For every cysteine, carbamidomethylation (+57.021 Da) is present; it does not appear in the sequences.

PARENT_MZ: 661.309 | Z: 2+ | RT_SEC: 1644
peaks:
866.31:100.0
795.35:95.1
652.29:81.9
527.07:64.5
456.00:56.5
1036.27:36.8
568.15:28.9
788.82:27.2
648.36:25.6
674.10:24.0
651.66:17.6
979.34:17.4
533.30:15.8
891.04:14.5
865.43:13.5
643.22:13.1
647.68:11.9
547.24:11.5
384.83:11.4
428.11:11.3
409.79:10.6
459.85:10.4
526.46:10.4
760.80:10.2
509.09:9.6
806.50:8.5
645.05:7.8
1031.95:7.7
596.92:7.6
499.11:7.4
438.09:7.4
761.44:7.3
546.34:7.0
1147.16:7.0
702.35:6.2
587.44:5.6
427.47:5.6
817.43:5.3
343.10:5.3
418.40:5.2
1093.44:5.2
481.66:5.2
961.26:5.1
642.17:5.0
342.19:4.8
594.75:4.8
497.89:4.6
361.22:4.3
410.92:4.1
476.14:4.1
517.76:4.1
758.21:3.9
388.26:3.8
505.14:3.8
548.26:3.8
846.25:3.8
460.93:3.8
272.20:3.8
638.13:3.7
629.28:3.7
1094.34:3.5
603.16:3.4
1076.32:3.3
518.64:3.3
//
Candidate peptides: {"ADVGLAFDGDADR": "99%"}
Modifications: none | Intensity explained: 63% | Cleavages seen: 9 of 12 | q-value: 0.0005 | Taxon: Trichococcus patagoniensis | Observed mass: 1320.603 Da | Residues whose order the peaks leave open: A1-D2, A11-R13
Peaks accounted for: 361.22 -> y3+, 476.14 -> y4+, 533.30 -> y5+, 648.36 -> y6+, 795.35 -> y7+, 866.31 -> y8+, 979.34 -> y9+, 1036.27 -> y10+, 568.15 -> y11++, 456.00 -> b5+, 527.07 -> b6+, 674.10 -> b7+, 846.25 -> b9+, 438.09 -> b5-H2O+, 509.09 -> b6-H2O+, 428.11 -> a5+, 652.29 -> precursor-H2O++

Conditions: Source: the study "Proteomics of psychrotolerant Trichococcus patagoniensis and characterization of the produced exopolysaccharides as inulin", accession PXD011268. This one is from Trichococcus patagoniensis. Sample conditions: strain: DSM 18806T; material: cells; treatment: growth at 0 °C; extract: French press lysate, in-gel tryptic digest; fraction: gel slice c. Protease for the digest: trypsin. Precursors were fragmented using CID; instrument: LTQ Orbitrap. Fragment tolerance: 0.5 m/z.